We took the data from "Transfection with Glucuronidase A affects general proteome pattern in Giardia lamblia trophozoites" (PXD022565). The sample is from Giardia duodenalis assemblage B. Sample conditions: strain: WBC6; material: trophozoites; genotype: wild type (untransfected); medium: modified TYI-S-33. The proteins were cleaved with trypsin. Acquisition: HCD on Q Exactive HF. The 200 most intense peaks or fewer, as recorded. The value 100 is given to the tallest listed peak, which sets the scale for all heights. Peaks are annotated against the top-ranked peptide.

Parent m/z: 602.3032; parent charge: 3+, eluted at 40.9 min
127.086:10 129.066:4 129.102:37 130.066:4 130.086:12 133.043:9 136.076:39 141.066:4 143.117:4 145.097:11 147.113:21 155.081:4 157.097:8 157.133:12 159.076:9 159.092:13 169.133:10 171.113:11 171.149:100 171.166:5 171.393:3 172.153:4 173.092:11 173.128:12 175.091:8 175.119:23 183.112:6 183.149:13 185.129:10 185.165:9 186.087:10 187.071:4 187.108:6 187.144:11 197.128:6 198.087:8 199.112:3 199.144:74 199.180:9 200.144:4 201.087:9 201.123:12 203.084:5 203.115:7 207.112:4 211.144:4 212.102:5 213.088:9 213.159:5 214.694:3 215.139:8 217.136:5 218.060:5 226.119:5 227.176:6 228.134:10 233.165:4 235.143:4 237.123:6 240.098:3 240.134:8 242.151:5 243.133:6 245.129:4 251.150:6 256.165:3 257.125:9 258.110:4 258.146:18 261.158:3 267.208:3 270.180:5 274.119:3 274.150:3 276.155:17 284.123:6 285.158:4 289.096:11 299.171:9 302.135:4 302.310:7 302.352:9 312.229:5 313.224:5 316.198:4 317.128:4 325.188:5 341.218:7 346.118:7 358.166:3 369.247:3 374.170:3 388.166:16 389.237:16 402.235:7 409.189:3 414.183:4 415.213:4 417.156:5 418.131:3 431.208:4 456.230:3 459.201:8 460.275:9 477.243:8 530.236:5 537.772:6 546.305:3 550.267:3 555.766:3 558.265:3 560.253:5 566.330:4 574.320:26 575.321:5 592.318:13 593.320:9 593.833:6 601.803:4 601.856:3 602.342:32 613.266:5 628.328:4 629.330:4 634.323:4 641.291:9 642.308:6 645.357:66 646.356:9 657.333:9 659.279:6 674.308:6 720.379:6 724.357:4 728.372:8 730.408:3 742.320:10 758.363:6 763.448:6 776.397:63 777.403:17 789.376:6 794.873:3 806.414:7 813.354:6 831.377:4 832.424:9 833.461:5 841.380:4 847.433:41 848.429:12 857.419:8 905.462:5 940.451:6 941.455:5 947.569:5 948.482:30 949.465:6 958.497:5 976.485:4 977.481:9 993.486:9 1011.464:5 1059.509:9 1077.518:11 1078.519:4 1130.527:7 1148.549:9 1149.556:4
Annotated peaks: {"147.113": "y1", "276.155": "y2", "389.237": "y3", "460.275": "y4", "574.320": "y5", "645.357": "y6", "776.397": "y7", "847.433": "y8", "948.482": "y9", "1077.518": "y10", "1148.549": "y11", "199.144": "b2", "312.229": "b3", "369.247": "b4", "657.333": "b7", "728.372": "b8", "857.419": "b9", "129.102": "y1-18", "130.086": "y1-17", "258.146": "y2-18", "130.066": "y2-17(2+)", "628.328": "y6-17", "415.213": "y8-18(2+)", "1059.509": "y10-18", "674.308": "y13-18(2+)", "794.873": "y16-18(2+)", "940.451": "b10-18", "171.149": "a2", "129.066": "internal GA", "143.117": "internal LG-28", "145.097": "internal TA-28", "155.081": "internal TA-18", "157.133": "internal AI-28", "171.113": "internal LG", "173.092": "internal TA", "175.091": "internal AM-28", "185.129": "internal AI", "185.165": "internal VL-28", "186.087": "internal AN", "201.087": "internal AE", "203.084": "internal AM", "213.159": "internal VL", "215.139": "internal IE-28", "218.060": "internal GC[Carbamidomethyl]", "242.151": "internal LGA", "243.133": "internal IE", "257.125": "internal ANA", "270.180": "internal VLG", "274.119": "internal AMA", "284.123": "internal AET-18", "289.096": "internal AGC[Carbamidomethyl]", "299.171": "internal NAI", "302.135": "internal AET", "317.128": "internal MAN", "341.218": "internal VLGA", "346.118": "internal GAGC[Carbamidomethyl]", "388.166": "internal AMAN", "133.043": "imm(C(cam))", "172.153": "a2+i", "575.321": "y5+i", "629.330": "y6-17+i", "646.356": "y6+i", "777.403": "y7+i", "848.429": "y8+i", "941.455": "b10-18+i", "1078.519": "y10+i", "1149.556": "y11+i"}
Proposed peptide: VVLGAGC[Carbamidomethyl]AETAMANAIEK (almost certain)
PTMs: carbamidomethylation on C7
Monoisotopic mass: 1803.8859 Da
Precursor mass error: +1.0 ppm
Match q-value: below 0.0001